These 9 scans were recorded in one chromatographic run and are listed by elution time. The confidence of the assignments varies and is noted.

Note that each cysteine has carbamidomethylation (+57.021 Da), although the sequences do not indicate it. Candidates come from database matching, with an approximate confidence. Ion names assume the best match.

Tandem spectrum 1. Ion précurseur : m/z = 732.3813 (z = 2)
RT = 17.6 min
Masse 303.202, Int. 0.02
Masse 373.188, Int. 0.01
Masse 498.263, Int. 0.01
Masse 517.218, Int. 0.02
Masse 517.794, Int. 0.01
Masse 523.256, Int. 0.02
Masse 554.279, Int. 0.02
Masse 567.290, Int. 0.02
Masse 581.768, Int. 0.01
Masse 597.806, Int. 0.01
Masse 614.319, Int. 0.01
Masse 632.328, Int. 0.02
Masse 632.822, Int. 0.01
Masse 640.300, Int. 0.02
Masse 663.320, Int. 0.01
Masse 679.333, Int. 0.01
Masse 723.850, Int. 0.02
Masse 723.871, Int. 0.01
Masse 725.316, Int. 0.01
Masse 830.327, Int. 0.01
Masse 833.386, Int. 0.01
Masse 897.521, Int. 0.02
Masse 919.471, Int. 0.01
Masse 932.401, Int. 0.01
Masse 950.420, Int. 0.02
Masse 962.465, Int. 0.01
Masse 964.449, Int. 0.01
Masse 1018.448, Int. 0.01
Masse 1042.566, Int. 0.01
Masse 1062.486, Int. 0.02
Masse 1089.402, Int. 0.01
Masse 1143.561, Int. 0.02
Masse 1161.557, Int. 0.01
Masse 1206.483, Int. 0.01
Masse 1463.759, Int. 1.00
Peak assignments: 303.202: y3 +VGK; 897.521: y9; 517.794: y10^2 +H; 632.328: y13^2 +GGD; 833.386: b8; 1062.486: b11 +AGT; 1161.557: b12 +V; 1143.561: b12-H2O; 723.871: parent-NH3^2; 1463.759: parent
Peptide matches:
#1 LSGGDHIH[Oxidation]AGTVVGK | speculative

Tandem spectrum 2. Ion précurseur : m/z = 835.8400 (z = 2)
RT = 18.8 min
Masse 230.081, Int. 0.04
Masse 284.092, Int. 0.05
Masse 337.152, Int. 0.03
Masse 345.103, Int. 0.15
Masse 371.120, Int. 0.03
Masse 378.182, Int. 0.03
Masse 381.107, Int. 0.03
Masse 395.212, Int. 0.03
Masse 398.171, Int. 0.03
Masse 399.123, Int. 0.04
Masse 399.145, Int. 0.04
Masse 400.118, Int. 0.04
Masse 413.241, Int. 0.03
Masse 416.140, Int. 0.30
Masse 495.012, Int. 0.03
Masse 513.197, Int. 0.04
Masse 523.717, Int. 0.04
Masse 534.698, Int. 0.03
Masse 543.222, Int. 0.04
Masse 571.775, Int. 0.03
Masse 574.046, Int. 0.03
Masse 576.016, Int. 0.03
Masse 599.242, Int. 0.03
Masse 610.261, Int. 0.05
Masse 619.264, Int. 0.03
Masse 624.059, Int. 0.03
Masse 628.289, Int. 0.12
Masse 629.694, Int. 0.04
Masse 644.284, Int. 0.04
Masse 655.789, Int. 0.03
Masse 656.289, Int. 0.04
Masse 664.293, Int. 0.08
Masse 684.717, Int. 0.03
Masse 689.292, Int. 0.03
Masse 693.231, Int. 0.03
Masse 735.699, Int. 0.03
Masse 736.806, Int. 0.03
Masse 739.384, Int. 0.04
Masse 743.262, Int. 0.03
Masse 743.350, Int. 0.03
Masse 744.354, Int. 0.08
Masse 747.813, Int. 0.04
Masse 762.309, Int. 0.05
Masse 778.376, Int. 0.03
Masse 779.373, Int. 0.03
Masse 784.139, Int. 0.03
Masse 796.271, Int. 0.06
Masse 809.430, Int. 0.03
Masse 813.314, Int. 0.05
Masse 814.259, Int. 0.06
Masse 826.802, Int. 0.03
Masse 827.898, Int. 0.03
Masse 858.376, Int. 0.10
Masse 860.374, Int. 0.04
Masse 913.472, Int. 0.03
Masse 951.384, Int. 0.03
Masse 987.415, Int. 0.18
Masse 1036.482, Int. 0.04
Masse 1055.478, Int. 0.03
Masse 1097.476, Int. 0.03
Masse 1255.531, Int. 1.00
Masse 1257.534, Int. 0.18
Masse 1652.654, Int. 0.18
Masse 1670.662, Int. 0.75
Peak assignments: 743.350: y7; 858.376: y8 +N[Deamidated]; 987.415: y9 +E; 1255.531: y12 +PGN; 230.081: b2 +NN[Deamidated]; 345.103: b3 +D; 416.140: b4 +A; 513.197: b5 +P; 813.314: b8 +GNE; 378.182: y3-NH3; 619.264: y12-H2O^2; 796.271: b8-NH3; 1670.662: parent; 398.171: int PGNE
Peptide matches:
#1 NN[Deamidated]DAPGNEN[Deamidated]GFSGGYR | fair
#2 N[Deamidated]NDAPGNEN[Deamidated]GFSGGYR | speculative
Positional isomers that this scan does not fully resolve.

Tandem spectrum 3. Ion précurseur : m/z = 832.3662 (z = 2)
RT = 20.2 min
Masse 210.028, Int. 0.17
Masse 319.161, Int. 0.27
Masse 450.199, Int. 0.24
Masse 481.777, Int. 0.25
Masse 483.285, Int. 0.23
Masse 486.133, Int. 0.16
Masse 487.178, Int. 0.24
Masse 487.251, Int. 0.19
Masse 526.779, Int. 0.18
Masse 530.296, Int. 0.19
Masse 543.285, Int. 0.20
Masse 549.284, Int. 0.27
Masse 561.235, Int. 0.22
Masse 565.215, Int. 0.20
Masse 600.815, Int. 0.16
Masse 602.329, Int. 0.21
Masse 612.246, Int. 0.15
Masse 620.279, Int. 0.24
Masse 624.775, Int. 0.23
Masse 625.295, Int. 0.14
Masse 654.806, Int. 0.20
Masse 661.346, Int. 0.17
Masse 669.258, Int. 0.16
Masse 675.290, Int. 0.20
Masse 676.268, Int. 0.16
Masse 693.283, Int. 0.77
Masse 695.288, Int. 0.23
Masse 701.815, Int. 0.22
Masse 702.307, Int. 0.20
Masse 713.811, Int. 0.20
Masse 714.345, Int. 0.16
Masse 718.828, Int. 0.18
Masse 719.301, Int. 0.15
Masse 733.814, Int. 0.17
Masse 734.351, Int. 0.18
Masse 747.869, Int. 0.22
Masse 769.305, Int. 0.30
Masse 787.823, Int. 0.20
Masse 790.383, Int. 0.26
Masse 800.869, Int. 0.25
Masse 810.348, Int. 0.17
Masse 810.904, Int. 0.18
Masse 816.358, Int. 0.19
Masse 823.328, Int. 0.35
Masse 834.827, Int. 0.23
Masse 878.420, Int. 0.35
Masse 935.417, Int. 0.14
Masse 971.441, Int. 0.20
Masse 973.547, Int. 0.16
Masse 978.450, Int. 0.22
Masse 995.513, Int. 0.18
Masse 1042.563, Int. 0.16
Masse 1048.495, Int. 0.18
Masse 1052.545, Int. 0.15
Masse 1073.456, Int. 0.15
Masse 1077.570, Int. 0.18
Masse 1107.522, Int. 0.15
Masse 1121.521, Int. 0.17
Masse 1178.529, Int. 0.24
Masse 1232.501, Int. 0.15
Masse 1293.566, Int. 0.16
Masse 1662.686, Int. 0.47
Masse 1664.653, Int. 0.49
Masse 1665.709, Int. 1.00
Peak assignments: 319.161: y3 +N[Deamidated]GK; 450.199: y4 +M; 693.283: y6 +NE; 978.450: y9 +TAI; 1178.529: y11 +AQ[Deamidated]; 1293.566: y12 +D; 971.441: b9; 561.235: y5-H2O; 702.307: y13-H2O^2; 769.305: b7-H2O
Peptide matches:
#1 NQQDAQ[Deamidated]TAINEMN[Deamidated]GK | speculative
#2 N[Deamidated]QQDAQTAINEMN[Deamidated]GK | speculative
Positional isomers that this scan does not fully resolve.

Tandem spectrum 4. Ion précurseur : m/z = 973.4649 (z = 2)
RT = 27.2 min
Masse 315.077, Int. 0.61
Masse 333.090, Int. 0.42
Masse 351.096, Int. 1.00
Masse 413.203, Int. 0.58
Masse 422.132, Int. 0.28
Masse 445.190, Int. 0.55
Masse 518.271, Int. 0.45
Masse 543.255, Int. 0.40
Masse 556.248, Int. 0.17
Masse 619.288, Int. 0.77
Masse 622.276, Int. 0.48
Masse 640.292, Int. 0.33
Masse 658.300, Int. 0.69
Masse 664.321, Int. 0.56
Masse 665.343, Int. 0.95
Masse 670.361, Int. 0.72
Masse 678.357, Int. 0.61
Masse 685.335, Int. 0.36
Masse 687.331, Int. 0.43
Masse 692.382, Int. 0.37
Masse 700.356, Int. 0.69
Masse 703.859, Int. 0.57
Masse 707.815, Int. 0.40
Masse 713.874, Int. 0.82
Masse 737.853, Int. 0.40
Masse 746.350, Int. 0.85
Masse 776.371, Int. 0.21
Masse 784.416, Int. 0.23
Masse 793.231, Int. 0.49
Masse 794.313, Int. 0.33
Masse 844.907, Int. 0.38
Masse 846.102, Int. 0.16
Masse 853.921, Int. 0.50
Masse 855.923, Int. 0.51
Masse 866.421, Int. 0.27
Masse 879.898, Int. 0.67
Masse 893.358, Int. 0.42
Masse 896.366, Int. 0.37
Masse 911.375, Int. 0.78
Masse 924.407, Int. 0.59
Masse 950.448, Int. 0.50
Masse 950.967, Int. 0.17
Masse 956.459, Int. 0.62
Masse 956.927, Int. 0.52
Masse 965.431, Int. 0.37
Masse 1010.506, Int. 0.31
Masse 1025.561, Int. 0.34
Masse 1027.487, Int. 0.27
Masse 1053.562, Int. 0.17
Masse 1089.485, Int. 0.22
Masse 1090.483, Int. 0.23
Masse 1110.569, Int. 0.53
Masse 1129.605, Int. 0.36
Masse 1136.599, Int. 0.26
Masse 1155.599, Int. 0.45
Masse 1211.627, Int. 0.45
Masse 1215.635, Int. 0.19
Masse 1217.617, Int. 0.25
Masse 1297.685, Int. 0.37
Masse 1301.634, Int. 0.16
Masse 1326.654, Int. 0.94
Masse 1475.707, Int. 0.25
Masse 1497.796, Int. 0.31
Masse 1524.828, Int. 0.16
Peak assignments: 351.096: y3 +N[Deamidated]GC; 422.132: y4 +A; 893.358: y9; 1089.485: y11 +PV; 737.853: y15^2; 658.300: b7; 1053.562: b11; 1211.627: b13 +TG; 1326.654: b14 +D; 855.923: b18^2; 685.335: y14-H2O^2; 879.898: y18-NH3^2; 640.292: b7-H2O; 518.271: b11-H2O^2; 1136.599: b12-H2O; 1025.561: a11; 1090.483: y11 13C
Peptide matches:
#1 VAEN[Deamidated]GSVAKPVTGDVVAN[Deamidated]GC | fair

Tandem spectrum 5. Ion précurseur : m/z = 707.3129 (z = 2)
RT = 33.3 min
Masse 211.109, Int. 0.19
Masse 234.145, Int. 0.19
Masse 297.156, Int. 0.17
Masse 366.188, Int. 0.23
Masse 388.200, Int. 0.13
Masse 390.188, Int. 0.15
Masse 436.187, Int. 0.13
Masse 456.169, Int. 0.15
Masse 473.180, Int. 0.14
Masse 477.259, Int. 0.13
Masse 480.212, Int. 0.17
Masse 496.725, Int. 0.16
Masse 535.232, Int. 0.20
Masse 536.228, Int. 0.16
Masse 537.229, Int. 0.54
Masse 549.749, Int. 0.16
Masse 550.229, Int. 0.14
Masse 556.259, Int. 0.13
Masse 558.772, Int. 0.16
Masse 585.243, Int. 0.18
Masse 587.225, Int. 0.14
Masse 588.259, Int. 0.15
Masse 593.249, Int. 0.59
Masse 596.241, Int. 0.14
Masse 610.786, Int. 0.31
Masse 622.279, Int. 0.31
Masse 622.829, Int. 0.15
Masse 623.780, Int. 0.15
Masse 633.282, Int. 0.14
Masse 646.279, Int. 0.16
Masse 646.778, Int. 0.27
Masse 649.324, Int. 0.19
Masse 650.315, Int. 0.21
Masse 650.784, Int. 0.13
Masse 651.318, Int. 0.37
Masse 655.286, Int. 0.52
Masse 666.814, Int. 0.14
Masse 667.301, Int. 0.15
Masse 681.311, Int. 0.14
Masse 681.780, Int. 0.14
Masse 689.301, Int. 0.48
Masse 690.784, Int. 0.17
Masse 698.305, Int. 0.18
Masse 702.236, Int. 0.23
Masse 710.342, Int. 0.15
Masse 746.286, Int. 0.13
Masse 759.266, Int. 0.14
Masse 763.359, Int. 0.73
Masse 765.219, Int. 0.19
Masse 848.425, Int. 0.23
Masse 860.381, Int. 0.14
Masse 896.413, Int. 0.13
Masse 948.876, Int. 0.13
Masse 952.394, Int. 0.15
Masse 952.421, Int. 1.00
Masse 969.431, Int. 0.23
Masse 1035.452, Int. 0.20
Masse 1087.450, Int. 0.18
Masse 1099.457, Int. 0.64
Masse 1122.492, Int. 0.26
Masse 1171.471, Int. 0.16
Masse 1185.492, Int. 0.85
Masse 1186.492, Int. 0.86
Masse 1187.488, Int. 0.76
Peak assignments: 234.145: y2 +SK; 480.212: y4 +N[Deamidated]M; 537.229: y5 +G; 650.315: y6 +L; 952.421: y9 +GMN; 1099.457: y10 +M[Oxidation]; 550.229: y10^2; 1186.492: y11 +S; 633.282: y6-NH3; 1035.452: y10-CH4SO; 1122.492: y11-CH4SO; 585.243: y11-NH3^2; 211.109: b2-NH3; 297.156: b3-H2O; 746.286: b7-H2O; 698.305: parent-H2O^2; 1187.488: y11 13C
Peptide matches:
#1 NLSM[Oxidation]GMNLGN[Deamidated]MSK | good
Modified residues: oxidation on M4 and deamidation on N10
Elemental formula: C55H96N16O21S3
Matched intensity: 36%

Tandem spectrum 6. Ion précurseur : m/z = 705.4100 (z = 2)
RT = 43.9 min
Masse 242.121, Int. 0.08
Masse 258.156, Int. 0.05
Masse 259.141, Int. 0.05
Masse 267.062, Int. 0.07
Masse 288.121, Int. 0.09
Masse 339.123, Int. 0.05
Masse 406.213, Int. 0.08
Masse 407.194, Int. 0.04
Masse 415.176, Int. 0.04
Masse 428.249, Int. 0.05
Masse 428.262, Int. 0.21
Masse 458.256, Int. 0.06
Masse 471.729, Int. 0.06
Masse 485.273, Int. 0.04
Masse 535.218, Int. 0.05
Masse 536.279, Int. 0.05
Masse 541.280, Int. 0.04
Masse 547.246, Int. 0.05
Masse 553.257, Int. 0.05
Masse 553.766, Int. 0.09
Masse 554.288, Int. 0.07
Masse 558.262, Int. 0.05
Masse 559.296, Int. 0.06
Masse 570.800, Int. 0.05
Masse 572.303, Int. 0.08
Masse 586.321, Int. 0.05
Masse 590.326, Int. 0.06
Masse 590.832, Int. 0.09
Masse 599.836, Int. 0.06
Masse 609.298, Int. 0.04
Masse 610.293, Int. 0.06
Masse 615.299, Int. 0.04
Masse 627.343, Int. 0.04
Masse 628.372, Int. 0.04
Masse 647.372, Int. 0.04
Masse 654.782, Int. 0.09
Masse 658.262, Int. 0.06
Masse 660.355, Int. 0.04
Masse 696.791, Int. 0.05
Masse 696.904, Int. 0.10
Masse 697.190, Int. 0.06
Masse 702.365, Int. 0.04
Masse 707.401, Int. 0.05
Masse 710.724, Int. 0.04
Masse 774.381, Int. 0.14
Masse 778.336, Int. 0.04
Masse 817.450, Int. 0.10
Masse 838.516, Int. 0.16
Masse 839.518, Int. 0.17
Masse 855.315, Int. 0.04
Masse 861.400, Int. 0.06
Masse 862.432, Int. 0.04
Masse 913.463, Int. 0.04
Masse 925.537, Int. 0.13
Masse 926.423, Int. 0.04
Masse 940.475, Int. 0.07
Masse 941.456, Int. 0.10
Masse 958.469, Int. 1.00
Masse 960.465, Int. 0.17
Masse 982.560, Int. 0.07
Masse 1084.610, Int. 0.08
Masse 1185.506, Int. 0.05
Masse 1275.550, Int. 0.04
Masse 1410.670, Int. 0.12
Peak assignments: none
Peptide matches: no peptide assigned

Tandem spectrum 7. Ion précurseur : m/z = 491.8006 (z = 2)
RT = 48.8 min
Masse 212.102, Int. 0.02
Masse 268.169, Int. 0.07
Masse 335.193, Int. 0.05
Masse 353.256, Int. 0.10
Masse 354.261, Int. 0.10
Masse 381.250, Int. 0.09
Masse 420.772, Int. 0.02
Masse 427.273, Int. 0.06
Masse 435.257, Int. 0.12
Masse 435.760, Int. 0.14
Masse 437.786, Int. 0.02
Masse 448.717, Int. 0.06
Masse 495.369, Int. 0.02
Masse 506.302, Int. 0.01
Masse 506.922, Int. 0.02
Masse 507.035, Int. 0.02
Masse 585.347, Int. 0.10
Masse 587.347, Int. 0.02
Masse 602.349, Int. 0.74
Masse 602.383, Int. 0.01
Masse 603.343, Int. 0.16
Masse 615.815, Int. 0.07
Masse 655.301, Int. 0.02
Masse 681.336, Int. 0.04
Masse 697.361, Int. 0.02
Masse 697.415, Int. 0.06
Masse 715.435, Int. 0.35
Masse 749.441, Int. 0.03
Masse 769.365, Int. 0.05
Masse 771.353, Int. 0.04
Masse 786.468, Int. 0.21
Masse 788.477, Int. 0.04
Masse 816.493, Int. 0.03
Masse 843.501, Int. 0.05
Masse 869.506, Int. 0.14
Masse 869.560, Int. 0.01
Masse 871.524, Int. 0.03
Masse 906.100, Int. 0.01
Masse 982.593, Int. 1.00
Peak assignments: 335.193: y3 +TSK; 602.349: y6 +PGL; 715.435: y7 +L; 786.468: y8 +A; 843.501: y9 +G; 268.169: b3 +[Delta:H(2)C(2)]-LGA; 381.250: b4 +L; 749.441: b8; 697.415: y7-H2O; 353.256: a4; 982.593: parent
Peptide matches:
#1 [Delta:H(2)C(2)]-LGALPGLTSK | tentative

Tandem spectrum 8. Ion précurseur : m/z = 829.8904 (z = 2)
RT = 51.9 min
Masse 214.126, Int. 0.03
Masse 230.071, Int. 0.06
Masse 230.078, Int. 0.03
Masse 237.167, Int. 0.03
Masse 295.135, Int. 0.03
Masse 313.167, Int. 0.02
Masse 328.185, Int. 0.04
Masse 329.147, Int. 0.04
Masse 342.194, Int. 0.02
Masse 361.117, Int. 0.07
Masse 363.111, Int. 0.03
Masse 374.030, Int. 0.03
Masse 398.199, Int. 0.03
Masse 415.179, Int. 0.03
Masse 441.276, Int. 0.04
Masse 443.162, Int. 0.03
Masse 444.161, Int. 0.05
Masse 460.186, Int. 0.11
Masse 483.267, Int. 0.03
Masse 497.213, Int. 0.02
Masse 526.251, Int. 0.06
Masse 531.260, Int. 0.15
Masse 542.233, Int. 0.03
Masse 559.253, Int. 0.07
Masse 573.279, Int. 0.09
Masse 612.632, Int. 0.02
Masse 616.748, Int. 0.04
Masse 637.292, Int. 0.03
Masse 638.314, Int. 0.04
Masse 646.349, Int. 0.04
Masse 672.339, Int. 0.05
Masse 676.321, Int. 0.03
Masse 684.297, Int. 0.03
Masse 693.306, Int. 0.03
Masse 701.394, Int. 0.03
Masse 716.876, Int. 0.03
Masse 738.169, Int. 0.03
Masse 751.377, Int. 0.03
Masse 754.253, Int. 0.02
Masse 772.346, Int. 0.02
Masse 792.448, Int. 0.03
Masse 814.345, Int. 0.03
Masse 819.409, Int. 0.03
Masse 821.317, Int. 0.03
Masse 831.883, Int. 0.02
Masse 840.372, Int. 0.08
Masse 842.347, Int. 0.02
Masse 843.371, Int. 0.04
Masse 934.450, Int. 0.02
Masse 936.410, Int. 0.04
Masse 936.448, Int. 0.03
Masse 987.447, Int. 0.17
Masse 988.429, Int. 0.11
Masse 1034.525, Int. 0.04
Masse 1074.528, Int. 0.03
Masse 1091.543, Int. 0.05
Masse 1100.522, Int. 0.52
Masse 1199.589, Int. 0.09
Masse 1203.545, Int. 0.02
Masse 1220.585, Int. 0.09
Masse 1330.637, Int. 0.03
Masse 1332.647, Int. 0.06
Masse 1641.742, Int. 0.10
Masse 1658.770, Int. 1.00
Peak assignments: 526.251: y4; 840.372: y7 +DQA; 987.447: y8 +F; 1100.522: y9 +L; 1199.589: y10 +V; 1330.637: y11 +M; 329.147: b3 +VN[Deamidated]N; 460.186: b4 +M; 559.253: b5 +V; 672.339: b6 +L; 819.409: b7 +F; 934.450: b8 +D; 443.162: b4-NH3; 542.233: b5-NH3; 531.260: a5; 1658.770: parent; 361.117: int N[Deamidated]NM
Peptide matches:
#1 VN[Deamidated]NMVLFDQATYDK | good
#2 VNN[Deamidated]MVLFDQATYDK | speculative
Positional isomers that this scan does not fully resolve.
Modified residues: deamidation on N2
Elemental formula: C73H111N17O25S
Matched intensity: 59%

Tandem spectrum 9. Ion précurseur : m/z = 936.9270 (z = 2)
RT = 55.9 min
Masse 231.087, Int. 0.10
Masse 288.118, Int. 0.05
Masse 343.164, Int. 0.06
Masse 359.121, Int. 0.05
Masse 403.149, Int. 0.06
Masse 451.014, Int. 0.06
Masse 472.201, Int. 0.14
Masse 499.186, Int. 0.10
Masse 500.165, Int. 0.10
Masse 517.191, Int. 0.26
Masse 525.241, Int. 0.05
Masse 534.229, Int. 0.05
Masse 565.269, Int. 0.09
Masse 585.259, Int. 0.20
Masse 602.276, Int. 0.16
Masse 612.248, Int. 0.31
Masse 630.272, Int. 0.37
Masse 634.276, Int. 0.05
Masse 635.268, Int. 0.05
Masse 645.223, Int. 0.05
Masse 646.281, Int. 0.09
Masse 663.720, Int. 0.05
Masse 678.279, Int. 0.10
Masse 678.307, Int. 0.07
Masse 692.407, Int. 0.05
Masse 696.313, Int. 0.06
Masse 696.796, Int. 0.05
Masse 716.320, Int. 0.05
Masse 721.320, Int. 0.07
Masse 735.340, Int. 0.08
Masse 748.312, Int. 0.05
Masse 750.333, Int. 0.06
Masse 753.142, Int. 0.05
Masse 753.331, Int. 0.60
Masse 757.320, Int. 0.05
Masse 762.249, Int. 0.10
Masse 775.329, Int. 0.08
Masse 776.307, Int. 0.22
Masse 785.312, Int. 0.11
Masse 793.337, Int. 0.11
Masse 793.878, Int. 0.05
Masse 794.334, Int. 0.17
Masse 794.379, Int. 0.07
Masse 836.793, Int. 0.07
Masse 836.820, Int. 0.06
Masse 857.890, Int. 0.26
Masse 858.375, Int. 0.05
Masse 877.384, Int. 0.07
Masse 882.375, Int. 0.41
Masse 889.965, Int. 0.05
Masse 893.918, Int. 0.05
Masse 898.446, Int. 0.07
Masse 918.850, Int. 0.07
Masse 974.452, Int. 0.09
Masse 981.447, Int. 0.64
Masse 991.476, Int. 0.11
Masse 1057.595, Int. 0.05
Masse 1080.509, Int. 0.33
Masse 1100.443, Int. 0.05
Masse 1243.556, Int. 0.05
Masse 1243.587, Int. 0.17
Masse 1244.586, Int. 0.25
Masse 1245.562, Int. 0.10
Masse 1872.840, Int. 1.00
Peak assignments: 565.269: y4; 696.313: y5 +M; 753.331: y6 +G; 882.375: y7 +E; 981.447: y8 +V; 1080.509: y9 +V; 1243.587: y10 +Y; 857.890: y14^2; 288.118: b3 +SAE; 403.149: b4 +N[Deamidated]; 517.191: b5 +N; 630.272: b6 +L; 793.337: b7 +Y; 991.476: b9 +VV; 678.307: y5-H2O; 499.186: b5-H2O; 500.165: b5-NH3; 775.329: b7-H2O; 776.307: b7-NH3; 974.452: b9-NH3; 602.276: a6; 1872.840: parent; 343.164: int N[Deamidated]NL; 359.121: int EN[Deamidated]N; 472.201: int EN[Deamidated]NL; 1244.586: y10 13C
Peptide matches:
#1 SAEN[Deamidated]NLYVVEGMQFDR | good
#2 SAENN[Deamidated]LYVVEGMQFDR | speculative
Positional isomers that this scan does not fully resolve.
Modified residues: deamidation on N4
Elemental formula: C80H121N21O29S
Matched intensity: 67%

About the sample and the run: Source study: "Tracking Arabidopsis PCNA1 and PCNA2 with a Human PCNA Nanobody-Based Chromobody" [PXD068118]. The material is from Arabidopsis thaliana. The sample: material: flower buds; genotype: pPCNA1-PCNA1-TagRFP expressing; treatment: pull-down with RFP-Trap; extract: formaldehyde cross-linked RFP-Trap immunoprecipitate. Digestion protease: trypsin. The data come from timsTOF Pro 2.